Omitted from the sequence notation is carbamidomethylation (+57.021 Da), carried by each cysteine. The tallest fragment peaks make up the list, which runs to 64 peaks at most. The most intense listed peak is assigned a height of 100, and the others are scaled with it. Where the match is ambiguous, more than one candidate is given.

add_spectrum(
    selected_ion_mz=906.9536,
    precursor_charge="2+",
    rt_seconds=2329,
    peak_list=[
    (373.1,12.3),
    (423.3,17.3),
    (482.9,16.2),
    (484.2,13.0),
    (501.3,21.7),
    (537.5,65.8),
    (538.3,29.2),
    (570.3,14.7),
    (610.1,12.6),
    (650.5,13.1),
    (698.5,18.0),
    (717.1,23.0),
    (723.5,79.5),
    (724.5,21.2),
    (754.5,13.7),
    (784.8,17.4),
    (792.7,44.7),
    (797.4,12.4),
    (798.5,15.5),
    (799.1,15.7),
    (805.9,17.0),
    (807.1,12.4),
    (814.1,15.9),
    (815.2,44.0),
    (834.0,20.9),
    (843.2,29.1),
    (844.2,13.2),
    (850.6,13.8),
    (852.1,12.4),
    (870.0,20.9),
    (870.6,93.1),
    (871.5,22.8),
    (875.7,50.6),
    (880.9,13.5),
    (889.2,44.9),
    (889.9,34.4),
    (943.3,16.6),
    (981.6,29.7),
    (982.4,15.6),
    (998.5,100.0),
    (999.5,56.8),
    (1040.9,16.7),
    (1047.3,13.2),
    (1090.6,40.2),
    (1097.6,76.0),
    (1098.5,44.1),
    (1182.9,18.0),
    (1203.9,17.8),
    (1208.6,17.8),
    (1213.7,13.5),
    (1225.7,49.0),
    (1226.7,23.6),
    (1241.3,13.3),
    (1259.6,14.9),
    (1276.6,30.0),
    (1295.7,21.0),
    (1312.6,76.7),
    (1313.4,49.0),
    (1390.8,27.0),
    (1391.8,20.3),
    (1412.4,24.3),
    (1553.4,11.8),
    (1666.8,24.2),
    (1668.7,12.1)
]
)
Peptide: ASAGDVSQVQFWNYLK
Estimated confidence: 0.99
Monoisotopic mass: 1811.8842 Da
Error: +4.6 ppm
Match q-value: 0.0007
Source protein: Uncharacterized protein (Tb10.61.0950, Q387X0)
Residues: 15-30
Species: Trypanosoma brucei
Measured neutral mass: 1811.893 Da
Fragment annotation:
mz,ion
423.3,y3
501.3,b6
537.5,y4
570.3,b7-H2O
698.5,b8-H2O
723.5,y5
724.5,y5 M+1
792.7,y13++
797.4,b9-H2O
798.5,b9-NH3
815.2,b9
870.6,y6
871.5,y6 M+1
943.3,b10
981.6,y7-NH3
998.5,y7
999.5,y7 M+1
1090.6,b11
1097.6,y8
1098.5,y8 M+1
1208.6,y9-NH3
1225.7,y9
1226.7,y9 M+1
1259.6,b12-NH3
1276.6,b12
1295.7,y10-NH3
1312.6,y10
1313.4,y10 M+1
1390.8,b13
1391.8,b13 M+1
1666.8,b15

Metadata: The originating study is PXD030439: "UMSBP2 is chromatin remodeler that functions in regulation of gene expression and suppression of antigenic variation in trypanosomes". The sample under study is from Trypanosoma brucei. Sample details: material: cell lysate; treatment: affinity pull-down with TbUMSBP2 bait; extract: high-salt eluate, SDS-PAGE gel band, tryptic digest. Enzyme: trypsin. Measured on LTQ Orbitrap (CID). MS2 resolution: low (0.5 m/z tolerance).